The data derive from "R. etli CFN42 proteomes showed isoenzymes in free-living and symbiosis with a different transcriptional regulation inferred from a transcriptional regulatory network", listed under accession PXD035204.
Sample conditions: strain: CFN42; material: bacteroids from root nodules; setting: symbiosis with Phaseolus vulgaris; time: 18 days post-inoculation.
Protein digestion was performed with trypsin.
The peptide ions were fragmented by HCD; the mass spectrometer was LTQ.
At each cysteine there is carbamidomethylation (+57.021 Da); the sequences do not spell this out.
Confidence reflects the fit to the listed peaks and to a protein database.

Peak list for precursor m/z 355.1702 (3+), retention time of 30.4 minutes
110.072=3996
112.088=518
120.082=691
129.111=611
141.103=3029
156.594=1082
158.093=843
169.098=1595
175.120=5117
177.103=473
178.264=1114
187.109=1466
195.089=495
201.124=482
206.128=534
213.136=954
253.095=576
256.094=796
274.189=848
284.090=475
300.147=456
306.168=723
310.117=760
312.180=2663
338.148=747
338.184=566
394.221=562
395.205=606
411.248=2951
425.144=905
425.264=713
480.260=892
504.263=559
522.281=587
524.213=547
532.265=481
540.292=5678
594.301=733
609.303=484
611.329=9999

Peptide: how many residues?
Its length is 9 residues.

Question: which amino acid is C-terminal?
Arginine, written R.

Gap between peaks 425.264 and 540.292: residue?
The peaks are 115.028 apart, matching aspartate (D) with residue mass 115.027.

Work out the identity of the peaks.
- 175.120: y1
- 312.180: y2
- 156.594: y2++
- 425.264: y3
- 213.136: y3++
- 540.292: y4
- 310.117: b3
- 425.144: b4
- 524.213: b5
- 158.093: y1-NH3
- 522.281: y4-H2O
- 195.089: int GH
- 253.095: int HD
- 110.072: immonium H
- 112.088: immonium R-NH3

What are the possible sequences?
N[Deamidated]GHDVDLHR
Confidence in the match: high

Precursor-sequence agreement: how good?
Taking 355.1687 as the calculated m/z, the error equals +4.2 ppm.

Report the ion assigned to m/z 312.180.
Peak m/z 312.180 -> y2: the last 2 residues (HR), charge 1+.

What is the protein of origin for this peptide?
NAD-specific glutamate dehydrogenase protein (RHE_CH04105, Q2K2T8), residues 606 to 614.

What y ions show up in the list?
y1, y2, y3 and y4.